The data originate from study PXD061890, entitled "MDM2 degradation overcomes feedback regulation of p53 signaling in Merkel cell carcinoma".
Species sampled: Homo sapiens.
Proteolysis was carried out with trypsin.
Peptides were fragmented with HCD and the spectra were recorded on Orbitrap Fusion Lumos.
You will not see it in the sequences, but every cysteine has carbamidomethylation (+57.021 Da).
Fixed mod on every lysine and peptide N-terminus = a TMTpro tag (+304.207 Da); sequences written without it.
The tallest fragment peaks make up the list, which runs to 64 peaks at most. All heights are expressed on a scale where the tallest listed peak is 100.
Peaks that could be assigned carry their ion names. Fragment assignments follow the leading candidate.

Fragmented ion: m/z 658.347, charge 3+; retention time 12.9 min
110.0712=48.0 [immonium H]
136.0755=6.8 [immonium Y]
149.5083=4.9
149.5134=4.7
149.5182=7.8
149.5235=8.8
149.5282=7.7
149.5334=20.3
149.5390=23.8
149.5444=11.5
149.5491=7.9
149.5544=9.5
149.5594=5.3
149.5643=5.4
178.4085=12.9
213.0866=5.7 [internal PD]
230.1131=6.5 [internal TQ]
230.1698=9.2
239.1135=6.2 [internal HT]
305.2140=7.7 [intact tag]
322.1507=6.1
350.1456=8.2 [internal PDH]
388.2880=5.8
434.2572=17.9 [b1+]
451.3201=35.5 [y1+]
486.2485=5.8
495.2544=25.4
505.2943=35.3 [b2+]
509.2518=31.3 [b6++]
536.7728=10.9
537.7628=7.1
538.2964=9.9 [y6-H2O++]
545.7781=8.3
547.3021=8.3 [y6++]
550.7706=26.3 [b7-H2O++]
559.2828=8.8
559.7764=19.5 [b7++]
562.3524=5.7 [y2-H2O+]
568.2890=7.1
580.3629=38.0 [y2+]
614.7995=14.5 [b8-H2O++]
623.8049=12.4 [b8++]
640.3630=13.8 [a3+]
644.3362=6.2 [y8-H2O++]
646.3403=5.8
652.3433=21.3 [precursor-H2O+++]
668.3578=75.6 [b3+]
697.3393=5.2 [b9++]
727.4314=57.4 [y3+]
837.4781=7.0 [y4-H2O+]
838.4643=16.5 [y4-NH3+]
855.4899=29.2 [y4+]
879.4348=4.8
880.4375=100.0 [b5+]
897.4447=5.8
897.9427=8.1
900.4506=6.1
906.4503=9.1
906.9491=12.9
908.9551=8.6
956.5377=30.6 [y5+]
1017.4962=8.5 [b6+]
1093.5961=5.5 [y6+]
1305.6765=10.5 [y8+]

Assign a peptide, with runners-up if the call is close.
EAYPDHTQFEK
Probability correct: 0.99